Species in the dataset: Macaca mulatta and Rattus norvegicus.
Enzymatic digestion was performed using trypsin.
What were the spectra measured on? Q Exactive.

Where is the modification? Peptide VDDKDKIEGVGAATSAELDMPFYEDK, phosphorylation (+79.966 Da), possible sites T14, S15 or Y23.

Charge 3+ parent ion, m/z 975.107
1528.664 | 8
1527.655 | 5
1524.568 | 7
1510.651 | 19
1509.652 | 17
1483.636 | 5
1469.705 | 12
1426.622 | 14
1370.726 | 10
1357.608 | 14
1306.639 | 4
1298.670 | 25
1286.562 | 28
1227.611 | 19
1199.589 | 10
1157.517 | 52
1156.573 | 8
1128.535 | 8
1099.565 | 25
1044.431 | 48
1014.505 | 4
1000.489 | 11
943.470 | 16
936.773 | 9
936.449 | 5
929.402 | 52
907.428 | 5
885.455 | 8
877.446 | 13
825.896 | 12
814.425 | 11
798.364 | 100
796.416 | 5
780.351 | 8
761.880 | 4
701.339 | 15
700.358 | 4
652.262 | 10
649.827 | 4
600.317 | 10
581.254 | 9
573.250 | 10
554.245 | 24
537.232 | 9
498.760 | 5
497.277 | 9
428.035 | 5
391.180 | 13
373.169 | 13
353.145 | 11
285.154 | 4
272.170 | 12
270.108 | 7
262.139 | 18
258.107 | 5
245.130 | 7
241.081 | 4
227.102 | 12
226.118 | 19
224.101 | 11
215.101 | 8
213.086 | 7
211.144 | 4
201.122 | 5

Putting the modification on S15 matches b14^2 at 700.358 and y12 at 1524.568; putting it on T14 does not. Modification at S15 explains y6 at 798.364, y7 at 929.402 and y9 at 1157.517; modification at Y23 does not. VDDKDKIEGVGAATS(ph)AELDMPFYEDK, modified at S15.

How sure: good, 95%
Annotated peaks:
y2	262.14
y3	391.18
y4	554.25
y6	798.36
y7	929.40
y8	1044.43
y9	1157.52
y10	1286.56
y11	1357.61
y12	1524.57
b2	215.10
b5	573.25
b6	701.34
b7	814.43
b8	943.47
b9	1000.49
b10	1099.57
b11	1156.57
b12	1227.61
b13	1298.67
b13^2	649.83
b14^2	700.36
y3-H2O	373.17
y6-H2O	780.35
y12-H3PO4	1426.62
y13-H3PO4	1527.66
b7-H2O	796.42
internal PF	245.13
internal GVGA	285.15
internal PFYE	537.23
internal PFYED	652.26
y13-H3PO4 isotope	1528.66